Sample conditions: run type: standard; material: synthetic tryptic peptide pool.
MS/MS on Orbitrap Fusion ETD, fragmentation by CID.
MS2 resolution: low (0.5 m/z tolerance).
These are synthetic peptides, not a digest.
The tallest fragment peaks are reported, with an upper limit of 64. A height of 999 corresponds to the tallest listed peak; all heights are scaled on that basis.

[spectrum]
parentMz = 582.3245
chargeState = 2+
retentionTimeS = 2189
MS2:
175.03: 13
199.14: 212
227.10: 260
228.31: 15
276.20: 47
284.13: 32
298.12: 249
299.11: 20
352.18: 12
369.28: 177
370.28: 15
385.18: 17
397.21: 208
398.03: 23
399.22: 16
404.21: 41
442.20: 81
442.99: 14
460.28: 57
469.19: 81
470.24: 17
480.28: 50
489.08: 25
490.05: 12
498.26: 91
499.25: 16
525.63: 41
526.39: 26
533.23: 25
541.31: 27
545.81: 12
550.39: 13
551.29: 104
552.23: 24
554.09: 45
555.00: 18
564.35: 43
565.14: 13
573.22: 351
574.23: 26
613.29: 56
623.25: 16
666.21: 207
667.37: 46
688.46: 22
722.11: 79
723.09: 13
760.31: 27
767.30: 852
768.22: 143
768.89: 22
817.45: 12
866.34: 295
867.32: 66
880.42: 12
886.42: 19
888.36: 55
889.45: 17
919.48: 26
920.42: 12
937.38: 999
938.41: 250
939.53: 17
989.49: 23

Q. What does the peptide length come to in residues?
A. 10 residues in total.

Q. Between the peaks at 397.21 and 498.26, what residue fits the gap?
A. The spacing of 101.05 matches threonine (T), whose residue mass is 101.05.

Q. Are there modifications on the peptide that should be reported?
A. Nope.

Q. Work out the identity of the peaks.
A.
175.03  y1
199.14  a2
227.10  b2
276.20  y2
298.12  b3
369.28  a4
397.21  b4
398.03  b4 13C
404.21  y3
469.19  y8^2+
480.28  b5-18
498.26  b5
499.25  b5 13C
525.63  y9^2+
533.23  y4-18
551.29  y4
552.23  y4 13C
573.22  parent-18^2+
613.29  b6
666.21  y5
667.37  y5 13C
760.31  b7
767.30  y6
768.22  y6 13C
866.34  y7
867.32  y7 13C
888.36  b8
889.45  b8 13C
919.48  y8-18
937.38  y8
938.41  y8 13C
989.49  b9

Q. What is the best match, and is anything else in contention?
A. LIAVTDFQTR, probability 99%

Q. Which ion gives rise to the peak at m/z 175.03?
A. Ion: y1. m/z: 175.03. Corresponds to the last residue (R), charge 1+.